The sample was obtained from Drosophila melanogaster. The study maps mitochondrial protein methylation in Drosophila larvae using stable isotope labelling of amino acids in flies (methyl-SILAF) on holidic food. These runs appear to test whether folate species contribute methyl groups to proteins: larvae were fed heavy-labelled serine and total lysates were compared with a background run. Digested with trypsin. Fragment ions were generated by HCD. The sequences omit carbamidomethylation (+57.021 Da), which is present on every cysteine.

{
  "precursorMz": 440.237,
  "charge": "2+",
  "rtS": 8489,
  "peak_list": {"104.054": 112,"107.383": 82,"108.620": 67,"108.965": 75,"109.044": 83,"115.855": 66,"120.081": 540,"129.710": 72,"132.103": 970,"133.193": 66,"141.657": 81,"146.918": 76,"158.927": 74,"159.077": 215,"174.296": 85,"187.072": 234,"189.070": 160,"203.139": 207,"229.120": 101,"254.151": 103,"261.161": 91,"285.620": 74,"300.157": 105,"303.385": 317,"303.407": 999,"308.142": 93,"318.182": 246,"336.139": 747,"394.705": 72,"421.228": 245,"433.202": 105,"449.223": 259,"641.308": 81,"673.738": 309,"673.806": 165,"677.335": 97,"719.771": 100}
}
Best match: MGFLIDAL - almost certain
Elemental formula: C41H66N8O11S | Calculated mass: 878.4572 Da | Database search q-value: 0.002 | Protein match: GH07286p (Dmel\CG13850, Q9VD14) | Protein positions: 467-474 | Protein's organism: Drosophila melanogaster | Observed mass: 878.459 Da | Order not fixed by the main ion series: M1-G2, I5-D6
Peak labels: 132.103 -> y1; 203.139 -> y2; 189.070 -> b2; 336.139 -> b3; 449.223 -> b4; 677.335 -> b6; 300.157 -> y3-H2O; 308.142 -> a3; 421.228 -> a4; 159.077 -> int(DA-CO); 187.072 -> int(DA); 229.120 -> int(ID); 261.161 -> int(FL); 318.182 -> int(GFL); 104.054 -> M immonium; 120.081 -> F immonium